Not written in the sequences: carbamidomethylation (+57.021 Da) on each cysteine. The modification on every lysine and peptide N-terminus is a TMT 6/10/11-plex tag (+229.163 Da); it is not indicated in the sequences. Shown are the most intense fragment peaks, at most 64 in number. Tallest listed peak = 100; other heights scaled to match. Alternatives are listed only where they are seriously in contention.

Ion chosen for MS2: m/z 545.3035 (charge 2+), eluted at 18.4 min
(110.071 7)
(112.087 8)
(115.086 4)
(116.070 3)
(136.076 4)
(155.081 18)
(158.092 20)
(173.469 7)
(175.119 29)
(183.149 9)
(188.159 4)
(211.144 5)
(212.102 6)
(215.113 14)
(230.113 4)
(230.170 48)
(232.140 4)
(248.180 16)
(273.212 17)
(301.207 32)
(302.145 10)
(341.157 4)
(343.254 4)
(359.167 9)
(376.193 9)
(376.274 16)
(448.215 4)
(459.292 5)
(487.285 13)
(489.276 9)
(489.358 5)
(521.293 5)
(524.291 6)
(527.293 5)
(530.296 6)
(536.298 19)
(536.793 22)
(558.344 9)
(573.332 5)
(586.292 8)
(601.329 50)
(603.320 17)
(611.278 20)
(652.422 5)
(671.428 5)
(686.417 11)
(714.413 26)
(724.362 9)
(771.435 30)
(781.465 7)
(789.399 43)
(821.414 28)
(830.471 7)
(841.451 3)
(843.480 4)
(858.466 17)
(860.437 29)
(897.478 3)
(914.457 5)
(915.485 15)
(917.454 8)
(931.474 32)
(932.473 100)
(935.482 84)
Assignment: AWNLGSGR
Estimated confidence: 0.99
Chemical formula: C45[13C]4H77N14[15N]O13; Cleavages seen: 7 of 7; Protein: UDP-glucose 4-epimerase (CTHT_0037640, G0S804); Protein's organism: Chaetomium thermophilum; Stretches of unproven order: none
Peak annotations: 112.09 -> immonium R-NH3, 158.09 -> y1-NH3, 175.12 -> y1, 215.11 -> y2-NH3, 230.17 -> cleaved tag, 232.14 -> y2, 273.21 -> a1, 301.21 -> b1, 302.15 -> y3-NH3, 359.17 -> y4-NH3, 376.19 -> y4, 459.29 -> a2, 487.29 -> b2, 489.28 -> y5, 536.30 -> parent-H2O++, 536.79 -> parent-NH3++, 573.33 -> a3, 586.29 -> y6-NH3, 601.33 -> b3, 603.32 -> y6, 686.42 -> a4, 714.41 -> b4, 771.44 -> b5, 789.40 -> y7, 830.47 -> a6, 858.47 -> b6, 897.48 -> b7-H2O, 915.49 -> b7

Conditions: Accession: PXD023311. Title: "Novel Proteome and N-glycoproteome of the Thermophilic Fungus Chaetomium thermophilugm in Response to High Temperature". Organism of origin: Thermochaetoides thermophila. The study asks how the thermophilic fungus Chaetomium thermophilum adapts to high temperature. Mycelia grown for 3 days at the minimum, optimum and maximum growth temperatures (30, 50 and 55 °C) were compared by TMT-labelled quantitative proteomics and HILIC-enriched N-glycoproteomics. Enzyme: trypsin. MS instrument: Q Exactive Plus | fragmentation: HCD.